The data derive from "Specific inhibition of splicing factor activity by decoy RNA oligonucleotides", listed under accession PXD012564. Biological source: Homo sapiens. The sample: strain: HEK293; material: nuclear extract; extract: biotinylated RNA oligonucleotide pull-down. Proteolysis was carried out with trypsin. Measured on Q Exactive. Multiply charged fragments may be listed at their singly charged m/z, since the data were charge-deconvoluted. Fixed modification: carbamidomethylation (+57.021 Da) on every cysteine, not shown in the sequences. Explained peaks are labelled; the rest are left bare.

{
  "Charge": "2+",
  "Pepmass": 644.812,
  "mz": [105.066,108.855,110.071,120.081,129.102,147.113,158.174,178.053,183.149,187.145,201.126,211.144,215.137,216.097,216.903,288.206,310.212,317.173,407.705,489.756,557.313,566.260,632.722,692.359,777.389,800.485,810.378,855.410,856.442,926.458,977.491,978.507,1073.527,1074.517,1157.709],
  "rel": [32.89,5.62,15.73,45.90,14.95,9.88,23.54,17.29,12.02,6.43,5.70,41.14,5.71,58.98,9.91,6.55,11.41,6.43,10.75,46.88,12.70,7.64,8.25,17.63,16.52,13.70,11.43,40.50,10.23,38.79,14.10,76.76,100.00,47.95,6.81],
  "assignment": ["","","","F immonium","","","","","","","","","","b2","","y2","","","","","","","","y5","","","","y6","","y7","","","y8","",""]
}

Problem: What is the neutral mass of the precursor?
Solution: The calculation (m/z − 1.00728) × 2 returns 1287.609 Da.

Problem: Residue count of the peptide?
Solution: Length: 10 residues.

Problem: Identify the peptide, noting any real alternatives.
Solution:
1) SQFAYCMLIR [confident, 99%]

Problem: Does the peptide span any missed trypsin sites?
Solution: No missed sites.

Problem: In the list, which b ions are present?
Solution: b2.